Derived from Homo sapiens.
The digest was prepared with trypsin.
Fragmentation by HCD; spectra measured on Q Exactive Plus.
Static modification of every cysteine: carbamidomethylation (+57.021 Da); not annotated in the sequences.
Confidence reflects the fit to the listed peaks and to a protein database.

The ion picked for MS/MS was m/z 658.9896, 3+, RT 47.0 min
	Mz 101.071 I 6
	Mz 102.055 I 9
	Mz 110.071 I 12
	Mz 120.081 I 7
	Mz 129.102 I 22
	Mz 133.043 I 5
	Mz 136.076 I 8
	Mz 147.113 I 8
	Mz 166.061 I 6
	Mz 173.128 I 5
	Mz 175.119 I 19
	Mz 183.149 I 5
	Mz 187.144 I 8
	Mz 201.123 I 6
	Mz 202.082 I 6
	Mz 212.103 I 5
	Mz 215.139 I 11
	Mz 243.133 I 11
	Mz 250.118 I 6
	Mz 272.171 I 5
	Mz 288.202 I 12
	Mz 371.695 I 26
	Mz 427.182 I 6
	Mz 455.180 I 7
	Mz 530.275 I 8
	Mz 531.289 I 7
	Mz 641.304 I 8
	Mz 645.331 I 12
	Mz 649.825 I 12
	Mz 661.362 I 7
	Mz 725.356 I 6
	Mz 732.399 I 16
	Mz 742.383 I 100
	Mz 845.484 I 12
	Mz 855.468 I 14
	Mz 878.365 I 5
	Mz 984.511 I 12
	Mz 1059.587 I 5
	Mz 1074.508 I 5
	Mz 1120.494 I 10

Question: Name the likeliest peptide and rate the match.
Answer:
  TKNEACSSLELPNNEIR [confident]

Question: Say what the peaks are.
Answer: 102.055: E immonium; 133.043: C(cam) immonium; 173.128: internal SL-CO; 175.119: y1; 201.123: internal SL; 212.103: internal PN; 215.139: internal LE-CO; 243.133: internal LE; 288.202: y2; 371.695: y6++; 531.289: y4; 645.331: y5; 725.356: y6-NH3; 742.383: y6; 855.468: y7; 878.365: b8; 984.511: y8; 1120.494: b10